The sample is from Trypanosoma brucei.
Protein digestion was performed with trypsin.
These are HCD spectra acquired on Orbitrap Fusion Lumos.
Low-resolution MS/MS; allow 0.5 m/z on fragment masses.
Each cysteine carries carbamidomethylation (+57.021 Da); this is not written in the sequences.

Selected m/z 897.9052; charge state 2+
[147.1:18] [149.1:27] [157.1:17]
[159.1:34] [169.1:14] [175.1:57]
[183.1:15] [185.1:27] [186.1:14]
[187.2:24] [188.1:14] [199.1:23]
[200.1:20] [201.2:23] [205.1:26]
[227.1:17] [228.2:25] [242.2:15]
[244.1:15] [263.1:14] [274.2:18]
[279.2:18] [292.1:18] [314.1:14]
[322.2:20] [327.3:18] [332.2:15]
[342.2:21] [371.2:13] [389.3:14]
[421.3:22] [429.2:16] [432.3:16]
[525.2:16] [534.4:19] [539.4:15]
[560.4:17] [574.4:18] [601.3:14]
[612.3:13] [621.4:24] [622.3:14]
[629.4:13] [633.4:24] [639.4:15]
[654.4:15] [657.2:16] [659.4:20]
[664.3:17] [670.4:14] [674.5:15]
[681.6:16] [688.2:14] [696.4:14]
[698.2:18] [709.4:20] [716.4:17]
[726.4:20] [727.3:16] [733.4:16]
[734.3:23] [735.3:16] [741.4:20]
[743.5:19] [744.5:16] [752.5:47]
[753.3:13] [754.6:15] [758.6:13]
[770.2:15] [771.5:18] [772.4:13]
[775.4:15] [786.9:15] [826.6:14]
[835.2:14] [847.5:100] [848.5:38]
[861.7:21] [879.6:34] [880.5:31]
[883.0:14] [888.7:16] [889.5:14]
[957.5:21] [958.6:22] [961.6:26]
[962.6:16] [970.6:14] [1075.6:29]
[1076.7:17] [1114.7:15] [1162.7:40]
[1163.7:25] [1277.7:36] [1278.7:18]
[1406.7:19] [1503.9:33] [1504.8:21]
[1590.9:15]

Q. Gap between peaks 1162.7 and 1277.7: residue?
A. It works out to 115.0, which fits aspartate (D) (residue mass 115.0).

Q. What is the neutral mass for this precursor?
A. The value is 1793.796 Da, the product of (m/z − 1.00728) and 2.

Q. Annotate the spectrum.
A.
y(1): 175.1
y(3): 421.3
y(4): 534.4
y(5): 621.4
y(7): 847.5
y(8): 961.6
y(9): 1075.6
y(10): 1162.7
y(11): 1277.7
y(11)^2+: 639.4
y(12): 1406.7
y(13): 1503.9
y(13)^2+: 752.5
y(14): 1590.9
b(2): 205.1
b(3): 292.1
b(4): 389.3
b(6): 633.4
b(2)-H2O: 187.2
b(4)-H2O: 371.2
b(3)-H2O or y(2): 274.2
y(7) iso1: 848.5
y(8) iso1: 962.6
y(9) iso1: 1076.7
y(10) iso1: 1163.7
y(11) iso1: 1278.7
y(13) iso1: 1504.8

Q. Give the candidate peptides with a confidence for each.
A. GM[Oxidation]SPEDSNNPESLFVR
Estimated probability: 99%
Not ruled out: none found

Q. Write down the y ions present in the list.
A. y1, y3, y4, y5, y7, y8, y9, y10, y11, y12, y13 and y14.